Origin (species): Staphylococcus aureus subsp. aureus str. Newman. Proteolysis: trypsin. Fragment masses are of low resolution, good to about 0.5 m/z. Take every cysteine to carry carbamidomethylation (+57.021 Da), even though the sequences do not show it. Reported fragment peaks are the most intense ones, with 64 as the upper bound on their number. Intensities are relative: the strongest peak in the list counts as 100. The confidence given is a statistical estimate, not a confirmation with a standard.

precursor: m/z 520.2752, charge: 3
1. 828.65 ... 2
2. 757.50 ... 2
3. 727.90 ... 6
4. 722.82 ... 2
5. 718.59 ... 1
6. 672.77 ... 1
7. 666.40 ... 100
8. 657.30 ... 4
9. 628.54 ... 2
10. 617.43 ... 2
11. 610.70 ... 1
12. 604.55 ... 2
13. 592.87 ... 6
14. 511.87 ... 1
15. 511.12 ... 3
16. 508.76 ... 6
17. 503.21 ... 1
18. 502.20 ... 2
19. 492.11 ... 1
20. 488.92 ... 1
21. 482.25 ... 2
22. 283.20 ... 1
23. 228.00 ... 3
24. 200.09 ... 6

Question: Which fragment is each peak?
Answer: 592.87: y10^2, 666.40: y11^2, 228.00: b2, 657.30: y11-18^2, 200.09: a2

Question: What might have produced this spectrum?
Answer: {"NIFSEHLTIDEIK": "99%"}

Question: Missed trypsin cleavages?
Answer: No.

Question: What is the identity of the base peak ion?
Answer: mz=666.40; ion=y11^2; description=the last 11 residues (FSEHLTIDEIK), charge 2+

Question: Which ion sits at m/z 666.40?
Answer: m/z 666.40 is assigned as y11^2, that is, the last 11 residues (FSEHLTIDEIK), charge 2+.

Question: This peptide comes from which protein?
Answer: Global transcriptional regulator Spx (spx, P60378), residues 31 to 43.